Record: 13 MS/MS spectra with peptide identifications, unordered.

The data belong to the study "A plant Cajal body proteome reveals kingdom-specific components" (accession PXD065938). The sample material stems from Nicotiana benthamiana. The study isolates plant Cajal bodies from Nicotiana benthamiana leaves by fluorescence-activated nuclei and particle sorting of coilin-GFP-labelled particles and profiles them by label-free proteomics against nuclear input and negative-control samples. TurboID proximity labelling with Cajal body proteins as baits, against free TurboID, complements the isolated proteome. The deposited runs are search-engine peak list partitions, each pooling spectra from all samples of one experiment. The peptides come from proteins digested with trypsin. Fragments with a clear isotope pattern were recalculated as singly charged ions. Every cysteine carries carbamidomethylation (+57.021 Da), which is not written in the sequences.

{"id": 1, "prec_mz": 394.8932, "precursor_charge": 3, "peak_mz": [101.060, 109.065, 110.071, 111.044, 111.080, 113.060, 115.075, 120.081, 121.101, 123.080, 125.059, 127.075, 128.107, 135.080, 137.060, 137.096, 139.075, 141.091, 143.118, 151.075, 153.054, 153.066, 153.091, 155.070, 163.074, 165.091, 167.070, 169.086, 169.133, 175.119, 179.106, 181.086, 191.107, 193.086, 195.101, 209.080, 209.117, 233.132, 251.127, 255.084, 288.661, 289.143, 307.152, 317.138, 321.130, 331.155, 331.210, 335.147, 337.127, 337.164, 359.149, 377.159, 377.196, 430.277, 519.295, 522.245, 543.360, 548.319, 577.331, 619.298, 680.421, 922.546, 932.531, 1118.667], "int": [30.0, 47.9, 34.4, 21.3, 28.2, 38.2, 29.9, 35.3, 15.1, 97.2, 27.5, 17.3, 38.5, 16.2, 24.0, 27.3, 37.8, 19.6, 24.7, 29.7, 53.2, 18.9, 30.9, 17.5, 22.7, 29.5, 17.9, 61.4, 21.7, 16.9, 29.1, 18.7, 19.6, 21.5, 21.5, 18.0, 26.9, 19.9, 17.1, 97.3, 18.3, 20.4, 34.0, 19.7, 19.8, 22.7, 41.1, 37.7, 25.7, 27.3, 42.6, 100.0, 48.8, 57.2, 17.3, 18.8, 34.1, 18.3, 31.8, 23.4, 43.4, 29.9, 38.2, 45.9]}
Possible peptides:
- M(ox)ILEHLVVGR, probability 99%
Precursor mass error: -1.1 ppm | Bond coverage: 6 of 9 | Measured neutral mass: 1181.658 Da
Fragment assignments:
- imm. H, 110.071
- y1+, 175.119
- a2+, 233.132
- y3+, 331.210
- y4+, 430.277
- y5+, 543.360
- y6+, 680.421
- y8+, 922.546

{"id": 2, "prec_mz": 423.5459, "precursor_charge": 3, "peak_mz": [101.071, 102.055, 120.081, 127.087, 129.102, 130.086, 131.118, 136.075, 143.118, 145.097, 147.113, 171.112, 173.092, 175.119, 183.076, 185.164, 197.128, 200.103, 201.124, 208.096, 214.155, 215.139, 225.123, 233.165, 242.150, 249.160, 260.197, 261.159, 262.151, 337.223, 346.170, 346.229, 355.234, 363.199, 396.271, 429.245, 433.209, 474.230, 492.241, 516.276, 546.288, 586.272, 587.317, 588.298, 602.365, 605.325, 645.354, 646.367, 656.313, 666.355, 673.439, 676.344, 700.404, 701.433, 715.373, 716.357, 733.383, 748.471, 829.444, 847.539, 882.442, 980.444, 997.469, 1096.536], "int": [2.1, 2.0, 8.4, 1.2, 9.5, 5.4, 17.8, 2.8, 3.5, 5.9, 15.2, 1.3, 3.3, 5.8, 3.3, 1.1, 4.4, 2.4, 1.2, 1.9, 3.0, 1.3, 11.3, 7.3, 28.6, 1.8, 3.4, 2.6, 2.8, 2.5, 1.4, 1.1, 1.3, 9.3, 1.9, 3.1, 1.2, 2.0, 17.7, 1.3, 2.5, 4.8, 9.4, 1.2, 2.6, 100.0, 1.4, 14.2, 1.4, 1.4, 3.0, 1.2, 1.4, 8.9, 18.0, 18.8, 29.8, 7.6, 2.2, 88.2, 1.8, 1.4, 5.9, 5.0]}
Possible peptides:
- TAVDENHDLVR, probability 90%
Precursor mass error: +0.2 ppm | Bond coverage: 4 of 10 | Measured neutral mass: 1267.616 Da
Fragment assignments:
- imm. E, 102.055
- a2+, 145.097
- b2+, 173.092
- y1+, 175.119
- y7-NH3++, 433.209
- y7+, 882.442
- y8-NH3+, 980.444
- y8+, 997.469
- y9+, 1096.536

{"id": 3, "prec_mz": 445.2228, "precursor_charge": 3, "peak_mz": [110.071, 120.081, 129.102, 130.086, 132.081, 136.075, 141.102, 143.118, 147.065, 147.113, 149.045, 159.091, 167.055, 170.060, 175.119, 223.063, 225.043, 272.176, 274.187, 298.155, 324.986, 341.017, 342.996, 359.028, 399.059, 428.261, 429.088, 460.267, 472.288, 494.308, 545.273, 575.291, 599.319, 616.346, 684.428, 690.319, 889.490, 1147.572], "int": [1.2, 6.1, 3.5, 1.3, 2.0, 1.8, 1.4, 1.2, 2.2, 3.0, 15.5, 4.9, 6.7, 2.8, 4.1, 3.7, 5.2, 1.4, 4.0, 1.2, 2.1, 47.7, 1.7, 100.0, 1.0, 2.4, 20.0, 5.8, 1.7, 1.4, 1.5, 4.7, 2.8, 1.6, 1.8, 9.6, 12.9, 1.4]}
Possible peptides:
- WKETVDDWVR, probability 90%
Precursor mass error: +0.2 ppm | Bond coverage: 7 of 9 | Measured neutral mass: 1332.647 Da
Fragment assignments:
- imm. W, 159.091
- y1+, 175.119
- y2+, 274.187
- b2-NH3+, 298.155
- y3+, 460.267
- b4+, 545.273
- y4+, 575.291
- y5+, 690.319
- y9+, 1147.572

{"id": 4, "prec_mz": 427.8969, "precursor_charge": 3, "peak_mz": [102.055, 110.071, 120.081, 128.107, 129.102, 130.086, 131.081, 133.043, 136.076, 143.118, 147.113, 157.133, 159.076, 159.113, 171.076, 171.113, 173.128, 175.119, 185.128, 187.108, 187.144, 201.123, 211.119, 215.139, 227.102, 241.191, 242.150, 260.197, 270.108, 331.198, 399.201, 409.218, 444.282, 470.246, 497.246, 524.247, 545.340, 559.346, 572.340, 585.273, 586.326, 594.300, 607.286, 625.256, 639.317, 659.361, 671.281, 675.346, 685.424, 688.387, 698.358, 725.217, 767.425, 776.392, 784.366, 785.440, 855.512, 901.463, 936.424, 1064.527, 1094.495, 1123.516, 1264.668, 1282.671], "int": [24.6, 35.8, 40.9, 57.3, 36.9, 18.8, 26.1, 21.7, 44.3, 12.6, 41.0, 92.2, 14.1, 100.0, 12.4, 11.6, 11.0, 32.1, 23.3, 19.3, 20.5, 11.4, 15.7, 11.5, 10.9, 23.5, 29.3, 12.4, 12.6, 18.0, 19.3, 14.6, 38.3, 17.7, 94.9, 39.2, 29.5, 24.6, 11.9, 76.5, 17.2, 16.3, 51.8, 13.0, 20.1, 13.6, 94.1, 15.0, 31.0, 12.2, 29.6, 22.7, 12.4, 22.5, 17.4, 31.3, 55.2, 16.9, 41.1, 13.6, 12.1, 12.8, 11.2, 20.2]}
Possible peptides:
- ARPGDPEEVAIK, probability 90%
Precursor mass error: -2.8 ppm | Bond coverage: 5 of 11 | Measured neutral mass: 1280.669 Da
Fragment assignments:
- imm. E, 102.055
- y1-H2O+, 129.102
- y1-NH3+, 130.086
- y1+, 147.113
- b2-NH3+, 211.119
- y2+, 260.197
- y9-H2O++, 470.246
- b5+, 497.246
- y5+, 559.346
- b6+, 594.300
- y6+, 688.387
- y7-H2O+, 767.425
- y7+, 785.440

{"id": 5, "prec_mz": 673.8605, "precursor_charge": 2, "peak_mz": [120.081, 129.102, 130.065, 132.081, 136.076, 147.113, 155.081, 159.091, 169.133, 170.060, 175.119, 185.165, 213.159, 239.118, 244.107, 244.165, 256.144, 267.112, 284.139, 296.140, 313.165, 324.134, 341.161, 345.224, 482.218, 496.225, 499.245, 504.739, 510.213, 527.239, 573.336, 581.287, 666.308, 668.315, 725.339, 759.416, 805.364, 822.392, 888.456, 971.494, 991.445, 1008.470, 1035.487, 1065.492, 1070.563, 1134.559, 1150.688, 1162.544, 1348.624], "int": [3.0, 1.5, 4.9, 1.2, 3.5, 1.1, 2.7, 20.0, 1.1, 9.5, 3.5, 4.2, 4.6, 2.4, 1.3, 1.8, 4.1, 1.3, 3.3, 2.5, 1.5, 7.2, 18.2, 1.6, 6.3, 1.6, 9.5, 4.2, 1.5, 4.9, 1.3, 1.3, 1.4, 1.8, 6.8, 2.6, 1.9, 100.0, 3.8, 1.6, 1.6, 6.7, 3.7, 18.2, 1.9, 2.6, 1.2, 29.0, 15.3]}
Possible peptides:
- VLVM(ox)EWIDGIR, probability 90%
Precursor mass error: +0.0 ppm | Bond coverage: 7 of 10 | Measured neutral mass: 1345.706 Da
Fragment assignments:
- imm. W, 159.091
- y1+, 175.119
- a2+, 185.165
- b2+, 213.159
- y3+, 345.224
- y5+, 573.336
- y6+, 759.416
- y7+, 888.456
- y8-CH4SO+, 971.494
- y8+, 1035.487
- y9-CH4SO+, 1070.563
- y9+, 1134.559

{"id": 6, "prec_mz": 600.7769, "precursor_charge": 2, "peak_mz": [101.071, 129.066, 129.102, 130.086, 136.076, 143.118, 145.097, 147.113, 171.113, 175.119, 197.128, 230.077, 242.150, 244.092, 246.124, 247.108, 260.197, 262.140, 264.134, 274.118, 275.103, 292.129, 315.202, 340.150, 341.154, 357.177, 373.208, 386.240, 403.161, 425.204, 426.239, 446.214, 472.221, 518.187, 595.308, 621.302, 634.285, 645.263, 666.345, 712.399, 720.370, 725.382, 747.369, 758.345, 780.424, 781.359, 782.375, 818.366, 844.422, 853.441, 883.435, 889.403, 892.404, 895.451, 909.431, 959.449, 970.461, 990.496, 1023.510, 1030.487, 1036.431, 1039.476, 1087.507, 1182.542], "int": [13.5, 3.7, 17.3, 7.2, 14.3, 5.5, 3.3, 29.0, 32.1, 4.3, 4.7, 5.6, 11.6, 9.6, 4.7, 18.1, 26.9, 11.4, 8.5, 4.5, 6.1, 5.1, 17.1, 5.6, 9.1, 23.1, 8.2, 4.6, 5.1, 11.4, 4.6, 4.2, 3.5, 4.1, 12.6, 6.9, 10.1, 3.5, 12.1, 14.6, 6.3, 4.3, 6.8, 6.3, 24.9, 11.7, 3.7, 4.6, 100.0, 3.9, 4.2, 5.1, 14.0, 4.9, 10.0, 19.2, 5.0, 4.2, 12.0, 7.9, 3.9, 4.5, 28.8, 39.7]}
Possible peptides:
- QYQDAGLYDK, probability 90%
Precursor mass error: -5.5 ppm | Bond coverage: 6 of 9 | Measured neutral mass: 1199.539 Da
Fragment assignments:
- a1+, 101.071
- y1-H2O+, 129.102
- y1-NH3+, 130.086
- imm. Y, 136.076
- y1+, 147.113
- int AGL, 242.150
- int DAG, 244.092
- y2+, 262.140
- a2+, 264.134
- b2-H2O+, 274.118
- b2-NH3+, 275.103
- b2+, 292.129
- int DAGL, 357.177
- b3-NH3+, 403.161
- y3+, 425.204
- y8-H2O++, 446.214
- b4-NH3+, 518.187
- y5+, 595.308
- b6-H2O+, 645.263
- y6+, 666.345
- b7-H2O+, 758.345
- y8-NH3+, 892.404
- y8+, 909.431
- b9-H2O+, 1036.431

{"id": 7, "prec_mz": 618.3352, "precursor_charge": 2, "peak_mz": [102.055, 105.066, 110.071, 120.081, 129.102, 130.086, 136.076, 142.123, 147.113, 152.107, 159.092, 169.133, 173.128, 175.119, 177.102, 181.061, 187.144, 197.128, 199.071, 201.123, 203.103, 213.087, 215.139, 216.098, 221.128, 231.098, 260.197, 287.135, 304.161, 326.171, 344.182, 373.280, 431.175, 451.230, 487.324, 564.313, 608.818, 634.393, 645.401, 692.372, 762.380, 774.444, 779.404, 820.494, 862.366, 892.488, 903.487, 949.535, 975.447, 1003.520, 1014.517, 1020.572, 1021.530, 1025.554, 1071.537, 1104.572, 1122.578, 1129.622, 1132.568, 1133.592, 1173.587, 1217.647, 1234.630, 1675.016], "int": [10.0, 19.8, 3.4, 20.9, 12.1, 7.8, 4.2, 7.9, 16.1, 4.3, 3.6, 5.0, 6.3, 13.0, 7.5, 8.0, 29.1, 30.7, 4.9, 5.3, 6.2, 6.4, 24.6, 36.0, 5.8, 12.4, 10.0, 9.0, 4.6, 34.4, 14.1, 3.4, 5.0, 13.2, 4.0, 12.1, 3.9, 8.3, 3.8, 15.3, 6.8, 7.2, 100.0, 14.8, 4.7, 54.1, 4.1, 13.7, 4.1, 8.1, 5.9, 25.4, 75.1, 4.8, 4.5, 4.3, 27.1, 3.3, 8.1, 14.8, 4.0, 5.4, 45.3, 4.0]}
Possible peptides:
- LTEISQLFER, probability 99%
Precursor mass error: +0.1 ppm | Bond coverage: 9 of 9 | Measured neutral mass: 1234.656 Da
Fragment assignments:
- imm. E, 102.055
- imm. F, 120.081
- int IS-CO, 173.128
- y1+, 175.119
- a2+, 187.144
- b2-H2O+, 197.128
- int IS, 201.123
- int TE-CO, 203.103
- int TE-H2O, 213.087
- b2+, 215.139
- int SQ, 216.098
- int TE, 231.098
- y2-NH3+, 287.135
- y2+, 304.161
- b3-H2O+, 326.171
- b3+, 344.182
- y3+, 451.230
- y4+, 564.313
- y5+, 692.372
- y6-NH3+, 762.380
- y6+, 779.404
- y7+, 892.488
- y8-H2O+, 1003.520
- y8+, 1021.530
- y9-H2O+, 1104.572
- y9+, 1122.578

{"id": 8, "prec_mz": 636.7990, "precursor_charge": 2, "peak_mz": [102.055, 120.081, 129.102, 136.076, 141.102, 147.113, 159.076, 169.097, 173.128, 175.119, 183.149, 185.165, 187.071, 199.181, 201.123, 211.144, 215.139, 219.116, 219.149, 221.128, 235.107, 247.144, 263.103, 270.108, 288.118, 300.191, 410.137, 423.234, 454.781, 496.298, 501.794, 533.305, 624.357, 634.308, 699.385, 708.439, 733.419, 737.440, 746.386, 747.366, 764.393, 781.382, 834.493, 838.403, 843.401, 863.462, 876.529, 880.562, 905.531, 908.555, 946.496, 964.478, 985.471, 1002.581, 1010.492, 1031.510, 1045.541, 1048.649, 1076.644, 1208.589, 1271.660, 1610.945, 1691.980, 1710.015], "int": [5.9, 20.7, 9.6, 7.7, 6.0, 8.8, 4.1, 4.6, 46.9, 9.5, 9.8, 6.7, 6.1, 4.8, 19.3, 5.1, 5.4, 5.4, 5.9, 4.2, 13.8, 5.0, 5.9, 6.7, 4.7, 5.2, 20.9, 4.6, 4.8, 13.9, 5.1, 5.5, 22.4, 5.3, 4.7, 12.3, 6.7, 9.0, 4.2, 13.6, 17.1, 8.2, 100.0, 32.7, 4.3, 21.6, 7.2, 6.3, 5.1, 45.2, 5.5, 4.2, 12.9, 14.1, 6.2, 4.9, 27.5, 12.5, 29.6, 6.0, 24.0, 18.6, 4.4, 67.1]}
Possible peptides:
- DATFGFSSLGDR, probability 90%
Precursor mass error: +4.1 ppm | Bond coverage: 6 of 11 | Measured neutral mass: 1271.583 Da
Fragment assignments:
- imm. F, 120.081
- a2+, 159.076
- y1+, 175.119
- b2+, 187.071
- b3-H2O+, 270.108
- b3+, 288.118
- y6+, 634.308
- y7+, 781.382
- y8+, 838.403
- y9+, 985.471

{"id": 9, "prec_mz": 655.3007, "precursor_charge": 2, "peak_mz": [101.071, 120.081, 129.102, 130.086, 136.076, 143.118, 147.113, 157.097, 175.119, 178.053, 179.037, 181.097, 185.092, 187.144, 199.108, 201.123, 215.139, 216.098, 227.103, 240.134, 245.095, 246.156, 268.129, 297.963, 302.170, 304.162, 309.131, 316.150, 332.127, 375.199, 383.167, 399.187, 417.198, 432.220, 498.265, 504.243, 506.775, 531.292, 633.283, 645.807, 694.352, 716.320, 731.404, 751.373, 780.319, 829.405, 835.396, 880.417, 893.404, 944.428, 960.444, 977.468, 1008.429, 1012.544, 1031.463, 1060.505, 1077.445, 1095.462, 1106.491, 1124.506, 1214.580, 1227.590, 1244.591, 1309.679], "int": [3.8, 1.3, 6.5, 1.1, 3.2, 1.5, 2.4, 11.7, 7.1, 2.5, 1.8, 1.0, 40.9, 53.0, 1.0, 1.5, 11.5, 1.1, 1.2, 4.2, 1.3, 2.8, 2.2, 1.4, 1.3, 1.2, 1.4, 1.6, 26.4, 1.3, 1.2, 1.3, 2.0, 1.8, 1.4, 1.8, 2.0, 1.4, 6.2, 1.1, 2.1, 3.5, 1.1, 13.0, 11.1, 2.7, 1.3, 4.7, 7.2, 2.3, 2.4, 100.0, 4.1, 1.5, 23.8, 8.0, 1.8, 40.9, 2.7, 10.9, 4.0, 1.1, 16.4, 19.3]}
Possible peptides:
- TISDIM(ox)EEEAR, probability 99%
Precursor mass error: +0.1 ppm | Bond coverage: 9 of 10 | From protein: Golgin candidate 4 (LOC104245224, A0A1U7YJV3) | Protein positions: 250-260 | Measured neutral mass: 1308.587 Da
Fragment assignments:
- y1+, 175.119
- a2+, 187.144
- b2+, 215.139
- y2+, 246.156
- b3+, 302.170
- int ISD, 316.150
- y3+, 375.199
- b4-H2O+, 399.187
- b4+, 417.198
- y4+, 504.243
- y5+, 633.283
- y6-CH4SO+, 716.320
- y6+, 780.319
- y7-CH4SO+, 829.405
- y7+, 893.404
- y8-CH4SO+, 944.428
- y8+, 1008.429
- y9-CH4SO+, 1031.463
- y9-H2O+, 1077.445
- y9+, 1095.462

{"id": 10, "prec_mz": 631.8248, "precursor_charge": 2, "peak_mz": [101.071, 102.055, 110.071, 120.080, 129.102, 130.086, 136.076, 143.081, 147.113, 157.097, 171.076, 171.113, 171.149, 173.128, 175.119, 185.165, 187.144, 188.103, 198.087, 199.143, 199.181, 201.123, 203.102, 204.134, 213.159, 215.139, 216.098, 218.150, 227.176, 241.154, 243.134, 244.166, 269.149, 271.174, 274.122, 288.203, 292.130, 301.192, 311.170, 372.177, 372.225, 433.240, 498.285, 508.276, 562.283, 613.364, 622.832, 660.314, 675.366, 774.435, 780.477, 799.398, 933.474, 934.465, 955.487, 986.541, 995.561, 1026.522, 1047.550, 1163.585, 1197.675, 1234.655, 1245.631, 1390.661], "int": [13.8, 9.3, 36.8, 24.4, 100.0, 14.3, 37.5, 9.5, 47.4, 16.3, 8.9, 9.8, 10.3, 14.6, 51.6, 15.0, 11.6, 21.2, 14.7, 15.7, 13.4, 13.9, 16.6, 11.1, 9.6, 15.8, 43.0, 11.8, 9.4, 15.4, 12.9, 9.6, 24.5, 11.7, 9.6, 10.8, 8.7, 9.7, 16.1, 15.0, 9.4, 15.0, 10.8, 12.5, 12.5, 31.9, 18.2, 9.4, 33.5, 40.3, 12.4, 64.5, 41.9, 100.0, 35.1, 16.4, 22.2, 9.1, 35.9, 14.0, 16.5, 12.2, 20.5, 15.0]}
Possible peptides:
- NTICVLETGAGK, probability 99%
Precursor mass error: +1.1 ppm | Bond coverage: 8 of 11 | Measured neutral mass: 1261.635 Da
Fragment assignments:
- imm. E, 102.055
- y1-H2O+, 129.102
- y1-NH3+, 130.086
- y1+, 147.113
- a2+, 188.103
- b2-H2O+, 198.087
- y2+, 204.134
- b2+, 216.098
- b3-H2O+, 311.170
- y5+, 433.240
- y6+, 562.283
- y7+, 675.366
- y8+, 774.435
- y9+, 934.465
- y10+, 1047.550

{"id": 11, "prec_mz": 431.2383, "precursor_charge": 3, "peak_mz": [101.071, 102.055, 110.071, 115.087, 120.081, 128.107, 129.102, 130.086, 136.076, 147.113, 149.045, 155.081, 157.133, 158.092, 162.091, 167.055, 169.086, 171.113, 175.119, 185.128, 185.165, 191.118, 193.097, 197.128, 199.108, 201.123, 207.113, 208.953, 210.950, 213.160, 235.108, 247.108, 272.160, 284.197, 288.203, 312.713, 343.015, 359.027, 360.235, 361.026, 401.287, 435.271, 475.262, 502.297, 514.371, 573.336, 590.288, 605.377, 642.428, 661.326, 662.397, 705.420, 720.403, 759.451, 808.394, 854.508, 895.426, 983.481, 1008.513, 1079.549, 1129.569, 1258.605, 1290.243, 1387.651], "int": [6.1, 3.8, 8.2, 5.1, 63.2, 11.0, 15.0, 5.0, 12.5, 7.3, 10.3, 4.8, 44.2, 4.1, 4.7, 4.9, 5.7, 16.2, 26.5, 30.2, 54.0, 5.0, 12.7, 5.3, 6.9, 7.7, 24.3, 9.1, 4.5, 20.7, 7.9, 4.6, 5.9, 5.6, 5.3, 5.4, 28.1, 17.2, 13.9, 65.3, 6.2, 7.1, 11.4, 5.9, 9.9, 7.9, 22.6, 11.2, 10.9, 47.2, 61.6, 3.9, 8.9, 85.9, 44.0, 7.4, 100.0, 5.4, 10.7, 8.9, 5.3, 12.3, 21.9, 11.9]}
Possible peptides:
- VLALSFADDGKR, probability 99%
Precursor mass error: -0.1 ppm | Bond coverage: 9 of 11 | Measured neutral mass: 1290.693 Da
Fragment assignments:
- imm. F, 120.081
- y1-NH3+, 158.092
- y1+, 175.119
- a2+, 185.165
- b2+, 213.160
- int ALS, 272.160
- b3+, 284.197
- y3+, 360.235
- y4+, 475.262
- y5+, 590.288
- y6+, 661.326
- y7+, 808.394
- y8+, 895.426
- y9+, 1008.513
- y10+, 1079.549

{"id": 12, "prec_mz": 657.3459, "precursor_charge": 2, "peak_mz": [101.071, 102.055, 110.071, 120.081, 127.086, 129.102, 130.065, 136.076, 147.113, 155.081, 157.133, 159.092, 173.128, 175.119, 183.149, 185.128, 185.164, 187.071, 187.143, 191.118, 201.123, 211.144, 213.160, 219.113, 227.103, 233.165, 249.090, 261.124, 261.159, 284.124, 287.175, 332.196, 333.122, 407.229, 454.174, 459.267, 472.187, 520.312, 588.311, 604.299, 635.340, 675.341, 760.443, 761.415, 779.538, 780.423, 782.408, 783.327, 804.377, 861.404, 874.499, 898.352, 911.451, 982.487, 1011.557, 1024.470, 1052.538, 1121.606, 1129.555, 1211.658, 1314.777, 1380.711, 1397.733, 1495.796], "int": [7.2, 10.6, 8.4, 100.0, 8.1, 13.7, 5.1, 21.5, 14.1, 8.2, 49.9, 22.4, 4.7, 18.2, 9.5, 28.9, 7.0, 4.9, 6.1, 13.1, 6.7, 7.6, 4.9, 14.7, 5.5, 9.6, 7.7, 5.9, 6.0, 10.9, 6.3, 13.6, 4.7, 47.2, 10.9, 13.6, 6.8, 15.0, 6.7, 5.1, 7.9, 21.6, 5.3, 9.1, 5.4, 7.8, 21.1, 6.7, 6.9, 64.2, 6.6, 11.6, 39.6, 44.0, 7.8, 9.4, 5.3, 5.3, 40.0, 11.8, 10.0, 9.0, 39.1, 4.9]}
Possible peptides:
- ALFAEFDLPYK, probability 90%
Precursor mass error: +5.3 ppm | Bond coverage: 8 of 10 | Measured neutral mass: 1312.677 Da
Fragment assignments:
- imm. E, 102.055
- imm. F, 120.081
- y1-H2O+, 129.102
- imm. Y, 136.076
- y1+, 147.113
- a2+, 157.133
- int LP-CO, 183.149
- b2+, 185.128
- int FA-CO, 191.118
- int LP, 211.144
- int FA, 219.113
- int LF-CO, 233.165
- int PY, 261.124
- int LF, 261.159
- b3+, 332.196
- y3+, 407.229
- y4+, 520.312
- y5+, 635.340
- y6+, 782.408
- y7+, 911.451
- y8+, 982.487
- y9+, 1129.555

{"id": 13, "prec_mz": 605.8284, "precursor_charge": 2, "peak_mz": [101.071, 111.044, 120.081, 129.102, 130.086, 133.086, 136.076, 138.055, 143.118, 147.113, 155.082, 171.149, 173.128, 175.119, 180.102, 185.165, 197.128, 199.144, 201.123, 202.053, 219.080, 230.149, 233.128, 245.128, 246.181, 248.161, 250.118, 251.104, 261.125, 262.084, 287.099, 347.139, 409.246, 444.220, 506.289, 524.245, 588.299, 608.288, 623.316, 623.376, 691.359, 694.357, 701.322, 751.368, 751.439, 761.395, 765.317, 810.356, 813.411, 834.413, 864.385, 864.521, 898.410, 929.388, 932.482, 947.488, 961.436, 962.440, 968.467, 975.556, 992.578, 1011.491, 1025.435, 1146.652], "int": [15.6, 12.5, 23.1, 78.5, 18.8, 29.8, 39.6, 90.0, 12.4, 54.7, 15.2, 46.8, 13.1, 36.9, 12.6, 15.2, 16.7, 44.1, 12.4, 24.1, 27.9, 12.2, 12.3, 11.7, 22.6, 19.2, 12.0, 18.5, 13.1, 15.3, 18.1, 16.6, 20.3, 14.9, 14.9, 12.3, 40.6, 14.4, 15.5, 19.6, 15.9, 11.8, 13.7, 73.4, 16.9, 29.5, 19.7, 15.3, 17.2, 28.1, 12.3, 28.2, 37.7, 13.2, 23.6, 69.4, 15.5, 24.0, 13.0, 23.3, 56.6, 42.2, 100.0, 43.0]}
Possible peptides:
- AM(ox)QLQTLYVK, probability 99%
Precursor mass error: -0.4 ppm | Bond coverage: 7 of 9 | Measured neutral mass: 1209.642 Da
Fragment assignments:
- imm. Q, 101.071
- y1-H2O+, 129.102
- y1-NH3+, 130.086
- imm. Y, 136.076
- y1+, 147.113
- b2-CH4SO+, 155.082
- b2+, 219.080
- y2+, 246.181
- b3+, 347.139
- y3+, 409.246
- y5+, 623.376
- y6+, 751.439
- y7+, 864.521
- y8-NH3+, 975.556
- y8+, 992.578